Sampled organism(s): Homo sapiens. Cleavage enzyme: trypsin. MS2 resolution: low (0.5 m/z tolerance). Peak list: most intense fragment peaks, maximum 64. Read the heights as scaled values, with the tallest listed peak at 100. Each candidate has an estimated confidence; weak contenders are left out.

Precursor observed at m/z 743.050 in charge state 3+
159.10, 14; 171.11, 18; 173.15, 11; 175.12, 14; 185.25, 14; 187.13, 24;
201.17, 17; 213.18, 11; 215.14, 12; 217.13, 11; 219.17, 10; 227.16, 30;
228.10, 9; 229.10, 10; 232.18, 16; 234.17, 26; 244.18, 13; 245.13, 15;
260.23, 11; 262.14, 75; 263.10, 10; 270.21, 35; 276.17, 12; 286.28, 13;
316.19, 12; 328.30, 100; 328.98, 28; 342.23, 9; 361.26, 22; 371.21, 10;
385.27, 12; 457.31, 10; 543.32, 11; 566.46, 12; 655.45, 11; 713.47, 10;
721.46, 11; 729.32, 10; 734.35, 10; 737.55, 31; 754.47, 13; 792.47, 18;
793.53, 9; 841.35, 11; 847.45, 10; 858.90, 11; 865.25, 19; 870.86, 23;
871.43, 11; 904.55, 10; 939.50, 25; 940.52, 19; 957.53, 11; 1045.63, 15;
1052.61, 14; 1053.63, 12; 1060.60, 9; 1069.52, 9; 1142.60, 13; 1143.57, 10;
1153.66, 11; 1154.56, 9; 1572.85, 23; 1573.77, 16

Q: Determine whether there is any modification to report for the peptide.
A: None.

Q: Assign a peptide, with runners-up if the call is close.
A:
  RILQQDWSDLMADPAGVRR (very high, 99%)

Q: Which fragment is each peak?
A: 175.12 y1; 244.18 y4++; 655.45 y6; 328.30 y6++; 841.35 y8; 543.32 y10++; 737.55 y13++; 858.90 y15++; 270.21 b2; 754.47 b6; 1142.60 b9; 729.32 b12++; 1572.85 b13; 870.86 b15++; 159.10 immonium W; 1143.57 b9 isotope; 1573.77 b13 isotope